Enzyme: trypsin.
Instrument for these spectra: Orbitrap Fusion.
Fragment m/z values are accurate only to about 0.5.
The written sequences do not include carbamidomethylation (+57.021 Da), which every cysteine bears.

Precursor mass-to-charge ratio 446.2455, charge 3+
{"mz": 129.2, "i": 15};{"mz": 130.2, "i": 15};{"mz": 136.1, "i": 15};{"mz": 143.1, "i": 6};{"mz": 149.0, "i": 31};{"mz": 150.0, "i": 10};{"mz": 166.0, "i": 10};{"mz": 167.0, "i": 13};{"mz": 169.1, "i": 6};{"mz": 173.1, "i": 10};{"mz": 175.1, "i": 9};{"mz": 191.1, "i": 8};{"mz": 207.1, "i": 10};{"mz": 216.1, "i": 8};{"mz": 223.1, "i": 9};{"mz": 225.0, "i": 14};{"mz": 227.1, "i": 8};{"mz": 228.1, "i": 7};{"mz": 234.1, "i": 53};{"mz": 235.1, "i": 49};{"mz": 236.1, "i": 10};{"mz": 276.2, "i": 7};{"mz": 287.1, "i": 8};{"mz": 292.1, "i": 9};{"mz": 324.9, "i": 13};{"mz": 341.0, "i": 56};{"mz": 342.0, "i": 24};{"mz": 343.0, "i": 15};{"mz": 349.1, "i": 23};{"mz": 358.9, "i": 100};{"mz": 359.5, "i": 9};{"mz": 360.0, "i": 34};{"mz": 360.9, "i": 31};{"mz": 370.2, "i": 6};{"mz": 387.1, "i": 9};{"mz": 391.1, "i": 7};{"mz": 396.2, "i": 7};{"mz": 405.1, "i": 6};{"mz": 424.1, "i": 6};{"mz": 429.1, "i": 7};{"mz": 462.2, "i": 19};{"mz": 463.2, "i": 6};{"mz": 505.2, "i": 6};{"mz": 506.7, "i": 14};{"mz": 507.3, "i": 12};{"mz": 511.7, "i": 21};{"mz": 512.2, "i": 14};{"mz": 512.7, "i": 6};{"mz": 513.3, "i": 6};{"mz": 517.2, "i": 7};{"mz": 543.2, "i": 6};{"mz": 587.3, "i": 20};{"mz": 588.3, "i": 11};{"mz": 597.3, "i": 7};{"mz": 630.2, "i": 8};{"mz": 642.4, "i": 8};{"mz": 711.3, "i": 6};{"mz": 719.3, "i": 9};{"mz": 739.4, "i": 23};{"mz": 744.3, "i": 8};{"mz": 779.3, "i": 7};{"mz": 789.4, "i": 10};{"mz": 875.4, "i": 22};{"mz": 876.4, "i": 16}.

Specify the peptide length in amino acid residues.
Residues: 14.

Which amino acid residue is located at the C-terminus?
Lysine, K.

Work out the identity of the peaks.
y2 +SK = 234.1, y3 +D = 349.1, y3 2+ = 175.1, y7 = 719.3, y10 2+ +HGV = 506.7, y2-H2O = 216.1, b9-H2O = 744.3, b12-H2O 2+ = 543.2, y4 or b5 = 462.2, y9 or b10 = 875.4

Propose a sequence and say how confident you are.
{"GGIPHGVGSIIDSK": "99%"}

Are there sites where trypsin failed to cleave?
No missed sites.